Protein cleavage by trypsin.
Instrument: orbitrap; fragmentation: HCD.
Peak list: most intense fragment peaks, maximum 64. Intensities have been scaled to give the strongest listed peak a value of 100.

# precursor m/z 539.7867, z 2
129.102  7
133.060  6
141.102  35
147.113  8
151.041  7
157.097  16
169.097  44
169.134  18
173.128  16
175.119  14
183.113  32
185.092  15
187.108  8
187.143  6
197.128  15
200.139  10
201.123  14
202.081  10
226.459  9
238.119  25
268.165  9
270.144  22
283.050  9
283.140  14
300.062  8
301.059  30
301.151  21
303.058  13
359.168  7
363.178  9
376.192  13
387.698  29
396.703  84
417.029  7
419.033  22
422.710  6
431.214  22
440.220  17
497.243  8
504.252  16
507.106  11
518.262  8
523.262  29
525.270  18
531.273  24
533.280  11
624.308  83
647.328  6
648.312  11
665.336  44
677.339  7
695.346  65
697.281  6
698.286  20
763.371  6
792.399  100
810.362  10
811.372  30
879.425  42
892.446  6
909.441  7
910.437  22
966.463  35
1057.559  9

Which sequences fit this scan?
VSNLPAGHGLN
Posterior probability: 99%

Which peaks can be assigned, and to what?
y1 = 133.060 | b2-18 = 169.097 | b2 = 187.108 | b3-18 = 283.140 | b3 = 301.151 | y4 = 440.220 | y5 = 497.243 | precursor-17(2+) = 531.273 | y7-17 = 648.312 | y7 = 665.336 | y9 = 892.446

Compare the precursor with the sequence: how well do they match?
Computed m/z 539.7856, giving +2.0 ppm error.

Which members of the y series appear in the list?
y1, y4, y5, y7 and y9.

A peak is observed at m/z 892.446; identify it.
The peak at m/z 892.446 is assigned to y9, which represents the last 9 residues (NLPAGHGLN), charge 1+.